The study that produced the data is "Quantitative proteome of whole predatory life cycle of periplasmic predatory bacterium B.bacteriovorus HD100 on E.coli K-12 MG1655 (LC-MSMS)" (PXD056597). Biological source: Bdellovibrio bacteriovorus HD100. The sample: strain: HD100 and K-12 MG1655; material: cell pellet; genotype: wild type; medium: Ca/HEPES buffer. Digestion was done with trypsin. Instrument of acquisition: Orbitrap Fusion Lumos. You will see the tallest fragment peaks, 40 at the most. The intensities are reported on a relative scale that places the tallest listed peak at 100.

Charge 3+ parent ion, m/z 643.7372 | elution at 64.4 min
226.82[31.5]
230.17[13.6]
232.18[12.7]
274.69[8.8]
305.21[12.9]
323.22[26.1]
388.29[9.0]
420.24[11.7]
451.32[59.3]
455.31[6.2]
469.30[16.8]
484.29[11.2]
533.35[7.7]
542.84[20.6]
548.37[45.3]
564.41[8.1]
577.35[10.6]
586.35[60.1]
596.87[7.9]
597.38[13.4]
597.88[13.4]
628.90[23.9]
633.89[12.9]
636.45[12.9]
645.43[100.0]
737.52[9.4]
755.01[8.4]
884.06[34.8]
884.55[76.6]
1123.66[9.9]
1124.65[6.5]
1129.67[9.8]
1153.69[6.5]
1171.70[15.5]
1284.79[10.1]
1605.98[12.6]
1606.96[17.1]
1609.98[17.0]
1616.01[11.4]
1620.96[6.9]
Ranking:
1. [TMTpro]-K[TMTpro]AEFSLPPK[TMTpro]	very high
Mods: a TMTpro tag on the N-terminus, a TMTpro tag on K1 and a TMTpro tag on K9 | Chemical formula: C72[13C]21H152N14[15N]6O22 | Theoretical neutral mass: 1928.1917 Da | Error: -1.0 ppm | Intensity explained: 51% | Backbone bonds with an ion: 7 of 8 | Protein match: Endonuclease/exonuclease/phosphatase domain-containing protein (Bd2360, Q6MKM8) | Residues: 28-36
Fragment ions: {"y2++": 274.69, "intact tag": 305.21, "y3++": 323.22, "y1": 451.32, "b3++": 469.30, "b4++": 542.84, "y2": 548.37, "b5-H2O++": 577.35, "b5++": 586.35, "b6-H2O++": 633.89, "y3": 645.43, "b1": 737.52, "b5-H2O": 1153.69, "b5": 1171.70, "b6": 1284.79}